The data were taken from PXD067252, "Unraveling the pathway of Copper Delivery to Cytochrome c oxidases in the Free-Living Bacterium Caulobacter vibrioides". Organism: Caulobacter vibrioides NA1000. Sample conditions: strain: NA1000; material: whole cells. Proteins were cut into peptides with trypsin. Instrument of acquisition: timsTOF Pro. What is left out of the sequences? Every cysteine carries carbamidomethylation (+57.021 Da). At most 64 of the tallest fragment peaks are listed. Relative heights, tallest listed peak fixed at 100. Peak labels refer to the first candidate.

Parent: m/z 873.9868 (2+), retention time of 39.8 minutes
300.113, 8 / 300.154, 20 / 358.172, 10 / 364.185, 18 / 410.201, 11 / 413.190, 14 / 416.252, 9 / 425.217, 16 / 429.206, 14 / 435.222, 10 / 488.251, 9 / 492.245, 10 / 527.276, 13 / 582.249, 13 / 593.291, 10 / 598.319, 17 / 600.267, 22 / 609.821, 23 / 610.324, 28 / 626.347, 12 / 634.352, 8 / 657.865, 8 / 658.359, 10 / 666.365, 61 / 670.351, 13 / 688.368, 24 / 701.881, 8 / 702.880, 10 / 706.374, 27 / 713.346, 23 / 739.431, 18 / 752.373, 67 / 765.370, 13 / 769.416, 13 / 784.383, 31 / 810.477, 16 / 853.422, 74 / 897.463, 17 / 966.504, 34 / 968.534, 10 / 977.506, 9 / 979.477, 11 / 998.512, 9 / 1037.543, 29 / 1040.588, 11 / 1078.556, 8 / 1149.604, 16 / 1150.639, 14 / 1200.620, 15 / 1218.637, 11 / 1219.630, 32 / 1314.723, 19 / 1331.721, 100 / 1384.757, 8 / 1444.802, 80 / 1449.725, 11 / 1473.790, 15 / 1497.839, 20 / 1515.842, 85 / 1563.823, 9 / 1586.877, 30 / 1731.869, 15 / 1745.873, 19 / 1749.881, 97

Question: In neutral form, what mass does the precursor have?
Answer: 1745.959 Da, calculated as (m/z − 1.00728) × 2.

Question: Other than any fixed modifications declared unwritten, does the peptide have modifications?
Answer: Negative.

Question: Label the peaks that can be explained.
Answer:
- y5, 416.252
- b3, 364.185
- b4, 435.222
- b5, 492.245
- b6, 593.291
- b7, 706.374
- b12, 1218.637
- b12 2+, 609.821
- b13, 1331.721
- b13 2+, 666.365
- b14, 1444.802
- b15, 1515.842
- b16, 1586.877
- b7-H2O, 688.368
- b12-H2O, 1200.620
- b15-H2O, 1497.839
- b12 2+ M+1, 610.324

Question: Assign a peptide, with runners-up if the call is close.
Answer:
1) SLYAGTIKPSEALIAAAA (very high)
Another precursor seems to contribute: ATNAAVAAVVDESQVFR, charge 2, m/z 874.45; its peaks: b4 358.172, b5 429.206, b8 670.351, b9 769.416, y8 979.477, y9 1078.556